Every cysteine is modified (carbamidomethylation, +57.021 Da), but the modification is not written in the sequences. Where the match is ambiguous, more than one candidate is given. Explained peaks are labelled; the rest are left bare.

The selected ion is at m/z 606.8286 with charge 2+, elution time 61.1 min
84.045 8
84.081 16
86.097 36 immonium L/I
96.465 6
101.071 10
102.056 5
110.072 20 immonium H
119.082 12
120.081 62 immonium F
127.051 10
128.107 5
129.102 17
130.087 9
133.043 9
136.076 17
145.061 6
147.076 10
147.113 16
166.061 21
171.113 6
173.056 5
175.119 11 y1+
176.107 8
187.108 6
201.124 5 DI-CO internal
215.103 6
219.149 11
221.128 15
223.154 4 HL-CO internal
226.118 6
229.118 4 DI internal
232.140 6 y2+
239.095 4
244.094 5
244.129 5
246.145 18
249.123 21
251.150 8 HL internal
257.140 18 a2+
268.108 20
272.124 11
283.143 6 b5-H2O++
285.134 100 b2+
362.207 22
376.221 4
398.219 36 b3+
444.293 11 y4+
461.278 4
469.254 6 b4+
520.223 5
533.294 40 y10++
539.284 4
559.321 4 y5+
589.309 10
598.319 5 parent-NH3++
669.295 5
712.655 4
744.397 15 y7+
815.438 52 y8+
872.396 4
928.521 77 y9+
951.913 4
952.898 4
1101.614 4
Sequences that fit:
1. FHLANADIVGR 0.99
Modified residues: none; Chemical formula: C54H85N17O15; Theoretical neutral mass: 1211.6411 Da; Protein: ATP synthase-coupling factor 6, mitochondrial (WBGene00276813, A0A8R1UTB7); Residues the ladder does not order: N5-A6, I8-V9

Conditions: Species listed for the study: Caenorhabditis briggsae and Pristionchus pacificus. Sample details: material: whole animals (gravid adults); genotype: wild type; treatment: IgG control (rabbit IgG); time: adult; extract: immunoprecipitation. Digested with trypsin. The instrument in this experiment was Q Exactive Plus; ions were fragmented by HCD.